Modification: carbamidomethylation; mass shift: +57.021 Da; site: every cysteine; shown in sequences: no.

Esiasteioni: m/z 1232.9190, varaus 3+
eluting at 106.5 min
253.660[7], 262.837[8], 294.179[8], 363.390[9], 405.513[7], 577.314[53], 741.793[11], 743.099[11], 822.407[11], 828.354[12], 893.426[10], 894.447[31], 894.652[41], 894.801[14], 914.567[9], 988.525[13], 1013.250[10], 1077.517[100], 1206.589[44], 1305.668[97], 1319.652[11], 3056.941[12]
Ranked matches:
* KIGYNPDTVAFVPISGWN[Deamidated]GDNMLEPSANMPWFK: 0.75
* KIGYNPDTVAFVPISGWNGDN[Deamidated]MLEPSANMPWFK: 0.15
Localization is not certain.
Measured neutral mass: 3695.735 Da
Matched peaks, assuming the first:
253.660[7] (unassigned), 262.837[8] (unassigned), 294.179[8] (y2), 363.390[9] (unassigned), 405.513[7] (unassigned), 577.314[53] (y4), 741.793[11] (unassigned), 743.099[11] (unassigned), 822.407[11] (y6), 828.354[12] (unassigned), 893.426[10] (y7), 894.447[31] (unassigned), 894.652[41] (unassigned), 894.801[14] (unassigned), 914.567[9] (unassigned), 988.525[13] (b9), 1013.250[10] (unassigned), 1077.517[100] (y9), 1206.589[44] (unassigned), 1305.668[97] (b12), 1319.652[11] (y11), 3056.941[12] (unassigned)

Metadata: The sample under study is from Homo sapiens. enzyme=trypsin. Dissociation method: HCD.